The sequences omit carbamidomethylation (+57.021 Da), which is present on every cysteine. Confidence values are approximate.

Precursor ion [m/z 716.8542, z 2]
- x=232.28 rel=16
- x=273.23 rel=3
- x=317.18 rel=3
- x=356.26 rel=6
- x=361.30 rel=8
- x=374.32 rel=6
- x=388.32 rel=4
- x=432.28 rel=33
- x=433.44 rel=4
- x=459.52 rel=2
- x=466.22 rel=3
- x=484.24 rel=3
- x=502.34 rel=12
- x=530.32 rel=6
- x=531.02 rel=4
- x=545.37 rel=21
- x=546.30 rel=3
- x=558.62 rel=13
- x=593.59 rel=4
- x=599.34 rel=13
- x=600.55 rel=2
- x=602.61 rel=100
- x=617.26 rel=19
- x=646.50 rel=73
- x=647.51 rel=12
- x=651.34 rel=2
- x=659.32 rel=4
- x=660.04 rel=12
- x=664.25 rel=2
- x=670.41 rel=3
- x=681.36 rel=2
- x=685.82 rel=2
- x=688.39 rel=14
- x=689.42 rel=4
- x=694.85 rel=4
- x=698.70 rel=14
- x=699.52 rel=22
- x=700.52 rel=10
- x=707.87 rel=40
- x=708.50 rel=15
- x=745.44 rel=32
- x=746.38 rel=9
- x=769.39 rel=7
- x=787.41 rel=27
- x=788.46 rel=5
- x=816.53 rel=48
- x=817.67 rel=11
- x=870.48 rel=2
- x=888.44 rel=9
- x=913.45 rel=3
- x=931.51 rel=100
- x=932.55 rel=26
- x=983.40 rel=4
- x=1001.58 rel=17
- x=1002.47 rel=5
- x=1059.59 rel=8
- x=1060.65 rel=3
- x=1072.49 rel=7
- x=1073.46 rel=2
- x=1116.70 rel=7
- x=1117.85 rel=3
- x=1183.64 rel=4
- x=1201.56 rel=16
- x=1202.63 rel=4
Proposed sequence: GGDSGKDAVTIAEGR
Confidence: 0.99
Other candidates: -
Modifications: none | Calculated monoisotopic mass: 1431.6954 Da | Mass error: -1.1 ppm | Share of listed intensity explained: 87% | Observed mass: 1431.694 Da | Residues the ladder does not order: G14-R15
Matched peaks:
232.28: y2
317.18: b4
356.26: b5-H2O
361.30: y3
374.32: b5
432.28: y4
433.44: y4 M+1
484.24: b6-H2O
502.34: b6
530.32: y10^2
545.37: y5
546.30: y5 M+1
599.34: b7-H2O
602.61: y12^2
617.26: b7
646.50: y6
647.51: y6 M+1
660.04: y13^2
670.41: b8-H2O
688.39: b8
689.42: b8 M+1
707.87: parent-H2O^2
745.44: y7
746.38: y7 M+1
769.39: b9-H2O
787.41: b9
788.46: b9 M+1
816.53: y8
817.67: y8 M+1
870.48: b10-H2O
888.44: b10
913.45: y9-H2O
931.51: y9
932.55: y9 M+1
1001.58: b11
1002.47: b11 M+1
1059.59: y10
1060.65: y10 M+1
1072.49: b12
1073.46: b12 M+1
1116.70: y11
1117.85: y11 M+1
1183.64: b13-H2O
1201.56: b13
1202.63: b13 M+1

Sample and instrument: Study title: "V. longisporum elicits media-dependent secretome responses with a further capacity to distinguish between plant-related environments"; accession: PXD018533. The biological source of the sample is Verticillium longisporum. The study compares the secreted proteins (exoproteome) of the vascular plant pathogen Verticillium longisporum grown in different media, including non-plant media, pectin-rich simulated xylem medium and xylem sap extracted from Brassica napus. Pre-grown mycelium was shifted into each medium for four days, and supernatant proteins were analysed by gel-based label-free LC-MS/MS. Sample conditions: strain: Vl43; material: culture supernatant (exoproteome); medium: simulated xylem medium; time: 4 days in test medium after 4 days pre-culture. Proteolysis was carried out with trypsin. The instrument in this experiment was LTQ Orbitrap Velos; ions were fragmented by CID. The fragment scans are low resolution (about ±0.5 m/z).